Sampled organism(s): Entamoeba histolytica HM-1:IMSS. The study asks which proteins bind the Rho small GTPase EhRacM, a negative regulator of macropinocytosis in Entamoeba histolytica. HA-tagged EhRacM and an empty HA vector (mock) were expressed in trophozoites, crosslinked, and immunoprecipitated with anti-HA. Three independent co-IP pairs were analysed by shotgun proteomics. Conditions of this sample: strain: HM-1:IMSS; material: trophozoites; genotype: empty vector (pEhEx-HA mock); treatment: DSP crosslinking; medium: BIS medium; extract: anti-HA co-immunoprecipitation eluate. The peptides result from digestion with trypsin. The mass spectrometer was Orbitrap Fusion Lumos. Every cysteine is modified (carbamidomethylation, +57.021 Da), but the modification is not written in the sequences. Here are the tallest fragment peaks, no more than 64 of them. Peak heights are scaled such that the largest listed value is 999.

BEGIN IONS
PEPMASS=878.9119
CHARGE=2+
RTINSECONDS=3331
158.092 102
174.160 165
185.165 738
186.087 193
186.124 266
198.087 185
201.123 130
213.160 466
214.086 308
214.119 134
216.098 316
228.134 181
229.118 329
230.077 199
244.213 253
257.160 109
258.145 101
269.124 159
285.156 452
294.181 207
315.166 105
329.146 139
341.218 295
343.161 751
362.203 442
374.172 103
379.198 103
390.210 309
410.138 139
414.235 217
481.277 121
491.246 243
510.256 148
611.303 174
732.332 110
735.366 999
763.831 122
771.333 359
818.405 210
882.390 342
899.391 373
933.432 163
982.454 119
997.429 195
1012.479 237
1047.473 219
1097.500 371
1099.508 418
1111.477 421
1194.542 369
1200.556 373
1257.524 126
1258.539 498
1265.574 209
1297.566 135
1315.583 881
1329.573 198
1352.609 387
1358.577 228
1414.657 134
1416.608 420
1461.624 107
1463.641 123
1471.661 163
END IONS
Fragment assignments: 294.181 y2; 510.256 y4; 611.303 y5; 771.333 y6; 899.391 y7; 1012.479 y8; 1099.508 y9; 1200.556 y10; 1315.583 y11; 1414.657 y12; 229.118 b2; 343.161 b3; 1463.641 b13; 1297.566 y11-18; 201.123 a2; 315.166 a3; 329.146 int(DNV)
Best match: LDNVDTSIQCTTDFK (confidence 0.90)
Mods: only the fixed ones
Elemental formula: C73H117N19O29S
Precursor error: +6.1 ppm
Bonds covered: 11 of 14
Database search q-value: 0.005
Protein match: Coatomer subunit delta (EHI_126990, A0A8U0WP69)
Protein's organism: Entamoeba histolytica
Order taken from the database: L1-D2, T12-D13, F14-K15